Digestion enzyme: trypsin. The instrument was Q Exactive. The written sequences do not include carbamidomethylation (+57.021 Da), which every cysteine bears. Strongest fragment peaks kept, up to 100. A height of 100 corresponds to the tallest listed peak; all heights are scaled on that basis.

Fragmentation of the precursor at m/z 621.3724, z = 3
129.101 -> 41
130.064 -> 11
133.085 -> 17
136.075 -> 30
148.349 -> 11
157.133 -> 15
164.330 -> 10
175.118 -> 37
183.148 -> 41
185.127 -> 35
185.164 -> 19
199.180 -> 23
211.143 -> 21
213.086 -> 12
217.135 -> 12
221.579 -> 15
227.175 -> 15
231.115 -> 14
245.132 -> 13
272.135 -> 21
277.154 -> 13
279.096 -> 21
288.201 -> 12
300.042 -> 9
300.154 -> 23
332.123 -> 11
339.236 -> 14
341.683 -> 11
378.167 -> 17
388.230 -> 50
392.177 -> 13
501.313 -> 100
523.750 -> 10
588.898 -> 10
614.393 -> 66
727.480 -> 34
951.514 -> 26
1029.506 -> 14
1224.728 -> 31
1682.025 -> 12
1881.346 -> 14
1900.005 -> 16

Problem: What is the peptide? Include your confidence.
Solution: LADPLKPTDLALLLVNR
Confidence in the match: confident, 99%

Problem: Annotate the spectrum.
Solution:
501.313: y4+
614.393: y5+
388.230: y3+
183.148: int(PL-CO)
175.118: y1+
185.127: b2+
727.480: y6+
1224.728: y11+
951.514: b9+
199.180: int(LL-CO)
300.154: b3+
211.143: int(PL)
272.135: y2-NH3+
157.133: a2+
227.175: int(LL)
339.236: int(PLK)
213.086: int(DP)

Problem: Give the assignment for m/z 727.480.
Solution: The ion observed at m/z 727.480 is y6+. It represents the last 6 residues (LLLVNR), charge 1+.

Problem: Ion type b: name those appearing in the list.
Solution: b2, b3 and b9.

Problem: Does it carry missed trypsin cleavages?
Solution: Count: 0.